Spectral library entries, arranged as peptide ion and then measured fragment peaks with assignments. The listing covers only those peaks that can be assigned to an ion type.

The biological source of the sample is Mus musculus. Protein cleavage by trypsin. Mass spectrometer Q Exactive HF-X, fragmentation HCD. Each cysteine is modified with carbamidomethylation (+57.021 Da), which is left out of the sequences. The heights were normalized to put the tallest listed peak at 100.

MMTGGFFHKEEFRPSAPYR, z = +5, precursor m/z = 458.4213
104.053 | 100 = immonium M
110.072 | 17 = immonium H
120.081 | 62 = immonium F
136.076 | 18 = immonium Y
159.077 | 9 = internal TG
175.119 | 20 = y1
218.122 | 21 = y3^2
235.094 | 25 = a2
245.076 | 12 = b2-H2O
338.182 | 13 = y2
435.238 | 20 = y3
497.267 | 28 = y8^2
506.260 | 38 = y12^3
561.790 | 8 = y9^2
562.289 | 8 = y9^2 iso1
623.313 | 34 = y15^3
626.313 | 27 = y10^2
642.321 | 100 = y16^3
676.003 | 62 = y17^3
690.355 | 50 = y6
758.886 | 29 = y12^2
832.420 | 10 = y13^2
Reliability: firm, 99%

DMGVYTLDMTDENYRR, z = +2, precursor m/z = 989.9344
112.088 | 4 = immonium R-NH3
136.076 | 5 = immonium Y
175.119 | 20 = y1
219.081 | 5 = a2
244.094 | 6 = internal EN
247.075 | 4 = b2
304.097 | 20 = b3
375.172 | 10 = a4
403.164 | 13 = b4
493.227 | 5 = internal YTLD
542.745 | 56 = y8^2
566.232 | 6 = b5
608.328 | 6 = y4
649.269 | 6 = b6-H2O
656.799 | 4 = y10^2
707.322 | 4 = y11^2
720.341 | 4 = y5-NH3
737.367 | 29 = y5
762.357 | 6 = b7-H2O
780.354 | 7 = b7
788.860 | 7 = y12^2
866.901 | 8 = y14^2
895.392 | 8 = b8
932.422 | 100 = y15^2
936.418 | 4 = y7-NH3
980.932 | 18 = parent-H2O^2
981.430 | 39 = parent-NH3^2
1067.468 | 5 = y8-NH3
1084.486 | 18 = y8
1182.488 | 7 = y9-NH3
1295.589 | 4 = y10-NH3
1396.620 | 9 = y11-NH3
1559.672 | 8 = y12-NH3
Reliability: firm, 99%

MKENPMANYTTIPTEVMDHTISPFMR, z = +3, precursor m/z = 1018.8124
110.072 | 24 = immonium H
120.081 | 27 = immonium F
136.077 | 30 = immonium Y
175.120 | 27 = y1
260.143 | 20 = b2
328.151 | 17 = internal PTE
389.187 | 27 = b3
503.228 | 35 = b4
550.284 | 27 = y4
637.314 | 40 = y5
750.401 | 25 = y6
821.884 | 18 = y14-H2O^2
830.902 | 100 = y14^2
851.443 | 47 = y7
988.494 | 39 = y8
1013.132 | 40 = parent-NH3^3
1079.470 | 15 = b9
1103.523 | 25 = y9
1162.555 | 25 = y20^2
1217.562 | 15 = y10-NH3
1234.580 | 29 = y10
1276.602 | 45 = y22^2
1333.622 | 25 = y11
1394.652 | 17 = b12
1660.753 | 56 = y14
Reliability: firm, 99%